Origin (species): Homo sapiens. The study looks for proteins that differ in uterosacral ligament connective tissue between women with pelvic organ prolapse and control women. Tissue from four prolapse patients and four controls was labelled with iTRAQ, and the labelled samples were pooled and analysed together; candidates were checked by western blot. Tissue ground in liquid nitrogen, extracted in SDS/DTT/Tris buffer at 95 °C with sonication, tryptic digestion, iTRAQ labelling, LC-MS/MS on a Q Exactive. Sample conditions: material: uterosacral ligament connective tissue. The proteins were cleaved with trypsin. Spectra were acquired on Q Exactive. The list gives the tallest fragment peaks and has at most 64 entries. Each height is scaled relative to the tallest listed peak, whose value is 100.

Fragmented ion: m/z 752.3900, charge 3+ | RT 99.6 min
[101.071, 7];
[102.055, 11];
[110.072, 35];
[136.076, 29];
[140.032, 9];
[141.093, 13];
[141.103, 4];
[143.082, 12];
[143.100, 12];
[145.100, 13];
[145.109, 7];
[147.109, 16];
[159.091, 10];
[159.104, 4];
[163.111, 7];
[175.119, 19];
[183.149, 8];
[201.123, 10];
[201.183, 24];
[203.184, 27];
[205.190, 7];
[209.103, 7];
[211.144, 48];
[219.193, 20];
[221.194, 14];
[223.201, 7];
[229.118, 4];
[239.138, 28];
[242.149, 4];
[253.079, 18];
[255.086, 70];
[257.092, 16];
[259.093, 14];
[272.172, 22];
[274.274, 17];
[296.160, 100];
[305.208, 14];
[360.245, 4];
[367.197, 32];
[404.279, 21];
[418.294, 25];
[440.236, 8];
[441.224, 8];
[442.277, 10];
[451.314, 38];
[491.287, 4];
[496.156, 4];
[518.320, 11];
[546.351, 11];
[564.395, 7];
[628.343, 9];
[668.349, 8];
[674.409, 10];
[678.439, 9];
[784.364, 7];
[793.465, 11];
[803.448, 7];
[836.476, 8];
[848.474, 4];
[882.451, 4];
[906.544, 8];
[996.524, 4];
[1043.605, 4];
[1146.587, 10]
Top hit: (itraq8)-LQQELDDLLVDLDHQR selected as M+1 - less likely
Precursor neutral mass: 2254.148 Da (M+1 peak)
Fragment ions:
  101.071 imm. Q
  102.055 imm. E
  110.072 imm. H
  175.119 y1
  305.208 tag ion
  418.294 b1
  440.236 y3
  546.351 b2
  668.349 y5
  674.409 b3
  803.448 b4
  882.451 y7
  1146.587 b7